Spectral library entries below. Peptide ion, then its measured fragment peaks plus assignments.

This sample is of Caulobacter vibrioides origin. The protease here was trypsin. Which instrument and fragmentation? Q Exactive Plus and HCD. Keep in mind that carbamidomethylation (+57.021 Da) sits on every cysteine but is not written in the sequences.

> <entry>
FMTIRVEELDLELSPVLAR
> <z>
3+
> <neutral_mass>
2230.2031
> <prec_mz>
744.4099
Mass | rel. int. | Ion
169.134 | 97 | int. PV-CO
175.119 | 177 | y1+
197.128 | 101 | int. PV
201.123 | 182 | int. LS
203.118 | 301 | 
215.139 | 57 | int. TI
229.118 | 121 | int. VE
243.134 | 153 | int. EL
246.157 | 44 | y2+
251.121 | 290 | a2+
278.184 | 209 | y5++
279.116 | 101 | b2+
342.211 | 40 | y3-NH3+
358.161 | 107 | int. VEE
359.239 | 89 | y3+
458.308 | 57 | y4+
538.335 | 39 | y5-NH3+
555.361 | 863 | y5+
608.804 | 115 | b10-H2O++
617.811 | 115 | b10++
642.392 | 1000 | y6+
649.349 | 38 | b5+
728.395 | 55 | 
742.376 | 42 | 
755.477 | 681 | y7+
877.462 | 90 | b7+
884.519 | 383 | y8+
956.504 | 250 | 
977.056 | 133 | y17++
997.605 | 126 | y9+
1006.505 | 232 | b8+
1087.557 | 39 | 
1112.629 | 50 | y10+
1119.574 | 125 | b9+
1216.615 | 37 | 
1234.611 | 781 | b10+
1347.696 | 146 | b11+
1476.736 | 237 | b12+
1477.759 | 189 | 
1478.743 | 36 | 
Confidence in the match: 99%